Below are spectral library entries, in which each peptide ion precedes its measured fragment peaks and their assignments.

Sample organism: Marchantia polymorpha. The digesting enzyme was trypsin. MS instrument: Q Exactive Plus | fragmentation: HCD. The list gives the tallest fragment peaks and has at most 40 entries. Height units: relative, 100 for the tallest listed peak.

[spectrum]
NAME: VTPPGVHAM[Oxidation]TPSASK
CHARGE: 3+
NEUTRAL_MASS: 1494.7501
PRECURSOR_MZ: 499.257
	100.076|10.2%
	104.053|10.9% [Imm-M]
	110.071|17.3% [Imm-H]
	128.107|37.7%
	129.102|43.8% [y1-H2O]
	130.086|18.2% [y1-NH3]
	136.076|8.9%
	147.113|29.8% [y1]
	155.118|7.8%
	167.081|18.8%
	173.128|73.6% [a2]
	184.108|8.9%
	201.123|45.7% [b2]
	204.134|7.1%
	214.100|11.2%
	232.111|9.9%
	234.144|16.8% [y2]
	242.095|9.6%
	244.128|7.9%
	244.165|14.2%
	260.106|7.4%
	411.218|14.8%
	432.551|85.2% [y13+++]
	473.226|9.6% [y9++]
	487.231|7.6%
	489.266|19.1% [y5]
	490.182|67.2%
	551.268|10.3% [y11++]
	567.797|25.6% [y12-CH4SO++]
	590.313|9.1% [y6]
	590.793|12.4% [y12-H2O++]
	599.797|97.7% [y12++]
	616.323|63.5% [y13-CH4SO++]
	625.188|55.1%
	639.314|9.5% [y13-H2O++]
	648.323|100.0% [y13++]
	732.399|7.6%
	738.269|37.8%
	784.461|8.1%
	808.384|10.9% [y8]
Probability correct: 99%

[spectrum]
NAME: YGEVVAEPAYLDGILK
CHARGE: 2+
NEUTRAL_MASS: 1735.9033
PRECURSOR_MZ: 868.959
	102.055|4.1% [Imm-E]
	109.952|5.9%
	132.183|4.3%
	136.075|18.2% [Imm-Y]
	187.071|4.9% [GE internal]
	199.143|4.5% [VV internal]
	221.091|24.8% [b2]
	229.118|10.5% [EV internal]
	260.196|6.3% [y2]
	286.139|23.3% [GEV internal]
	300.155|4.9% [VAE internal]
	350.133|67.7% [b3]
	385.208|9.3% [GEVV internal]
	399.223|4.4% [EVVA internal]
	404.178|8.2%
	421.209|22.1% [a4]
	430.300|17.5% [y4]
	449.202|42.3% [b4]
	456.245|4.2%
	503.249|7.9%
	520.268|8.4%
	545.328|6.9% [y5]
	548.270|9.4% [b5]
	560.275|6.4%
	574.286|5.1%
	591.310|4.2% [a6]
	619.307|6.2% [b6]
	649.280|7.4%
	658.410|5.7% [y6]
	730.370|9.4%
	748.349|5.4% [b7]
	821.471|6.0% [y7]
	843.469|4.2%
	930.453|5.2%
	989.563|100.0% [y9]
	1100.592|7.6% [y10-H2O]
	1118.607|30.4% [y10]
	1189.642|80.6% [y11]
	1288.711|47.7% [y12]
	1387.783|8.1% [y13]
Probability correct: 99%

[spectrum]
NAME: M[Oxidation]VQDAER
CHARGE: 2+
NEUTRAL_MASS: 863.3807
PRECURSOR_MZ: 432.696
	101.071|17.2% [Imm-Q]
	120.081|8.4%
	127.087|12.6%
	129.102|36.9%
	130.086|12.2%
	136.076|7.7%
	147.113|38.7%
	155.118|33.1%
	157.097|15.3%
	167.082|9.8%
	175.119|39.4% [y1]
	195.076|16.9%
	219.116|100.0% [a2]
	232.140|27.5%
	240.134|8.8%
	246.156|50.4%
	247.110|11.8% [b2]
	258.144|31.7%
	259.075|9.4%
	276.155|30.0%
	347.167|17.9%
	364.172|23.7%
	375.200|29.1% [y3]
	383.181|10.0%
	389.238|21.7%
	391.201|13.0%
	392.184|13.1%
	400.698|38.9% [precursor-CH4SO++]
	423.199|12.5%
	460.254|9.8%
	490.225|40.7% [y4]
	521.268|11.2%
	522.272|15.8%
	571.284|10.1%
	588.310|18.1%
	600.271|11.9% [y5-H2O]
	601.257|28.1% [y5-NH3]
	618.283|90.7% [y5]
	717.354|15.3% [y6]
	727.337|49.9%
Probability correct: 99%

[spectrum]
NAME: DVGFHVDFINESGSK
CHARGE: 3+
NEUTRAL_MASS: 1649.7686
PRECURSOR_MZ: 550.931
	102.055|10.2% [Imm-E]
	110.072|24.9% [Imm-H]
	120.081|58.4% [Imm-F]
	127.087|8.9%
	129.102|23.2% [y1-H2O]
	130.086|9.0% [y1-NH3]
	136.076|27.9%
	143.118|14.8%
	147.047|8.1%
	147.113|16.5% [y1]
	157.134|12.1%
	169.097|8.0%
	171.112|8.6%
	173.128|8.0%
	175.119|16.3%
	185.129|8.7%
	187.107|100.0% [a2]
	199.181|11.6%
	201.123|9.8%
	215.102|14.7% [b2]
	237.134|7.7% [HV internal]
	307.678|7.8%
	324.145|11.7%
	342.156|19.9% [GFH internal]
	378.197|15.4% [y4]
	441.225|8.1% [y8++]
	520.269|10.0%
	556.249|9.5% [b5]
	614.352|11.8%
	616.796|18.0% [y11++]
	621.284|28.5% [y6]
	640.351|8.6%
	669.369|8.3%
	704.870|13.0%
	718.841|17.9% [y13++]
	754.411|9.7%
	770.346|10.8% [b7]
	917.412|12.6% [b8]
	996.462|18.0% [y9]
	1095.532|14.4% [y10]
Probability correct: 99%